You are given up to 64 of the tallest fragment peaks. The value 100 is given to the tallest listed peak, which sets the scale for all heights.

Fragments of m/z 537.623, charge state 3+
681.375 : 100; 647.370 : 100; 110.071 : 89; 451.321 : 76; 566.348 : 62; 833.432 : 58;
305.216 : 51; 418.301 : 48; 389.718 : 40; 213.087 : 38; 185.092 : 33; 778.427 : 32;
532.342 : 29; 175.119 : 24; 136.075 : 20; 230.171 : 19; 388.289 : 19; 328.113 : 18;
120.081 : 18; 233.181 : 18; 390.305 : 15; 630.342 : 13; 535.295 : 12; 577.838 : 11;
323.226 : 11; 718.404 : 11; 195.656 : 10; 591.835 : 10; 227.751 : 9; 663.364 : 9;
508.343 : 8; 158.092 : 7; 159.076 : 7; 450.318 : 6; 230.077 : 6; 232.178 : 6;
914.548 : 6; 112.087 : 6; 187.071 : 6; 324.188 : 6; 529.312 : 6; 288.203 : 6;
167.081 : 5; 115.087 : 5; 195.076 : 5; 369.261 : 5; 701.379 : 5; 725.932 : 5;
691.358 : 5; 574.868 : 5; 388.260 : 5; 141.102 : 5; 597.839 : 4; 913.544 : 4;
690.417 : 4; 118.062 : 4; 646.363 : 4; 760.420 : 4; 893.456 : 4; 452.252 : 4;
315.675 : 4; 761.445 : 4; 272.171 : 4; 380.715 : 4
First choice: [+304.2071]-LNDADPDDK[+304.2071]
Assignment confidence: 0.99
Mods: a TMTpro tag on the N-terminus and a TMTpro tag on K9; Chemical formula: C56[13C]14H113N13[15N]4O25; Matched intensity: 66%; Species: Homo sapiens; Stretches of unproven order: none
Peak assignments: 451.321 y1, 566.348 y2, 681.375 y3, 778.427 y4, 389.718 y4²⁺, 893.456 y5, 418.301 b1, 532.342 b2, 647.370 b3, 718.404 b4, 833.432 b5, 663.364 y3-H2O, 760.420 y4-H2O, 380.715 y4-H2O²⁺, 630.342 b3-NH3, 701.379 b4-NH3, 390.305 a1, 690.417 a4, 159.076 int. DA-CO, 185.092 int. DP-CO, 187.071 int. DA, 213.087 int. DP, 230.077 int. ND, 328.113 int. DPD, 305.216 tag ion

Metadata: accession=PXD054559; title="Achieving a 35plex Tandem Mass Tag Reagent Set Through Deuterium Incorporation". The sample under study is from Homo sapiens. Experimental condition: material: cells. Proteolytic enzyme: trypsin. Precursors were fragmented using HCD.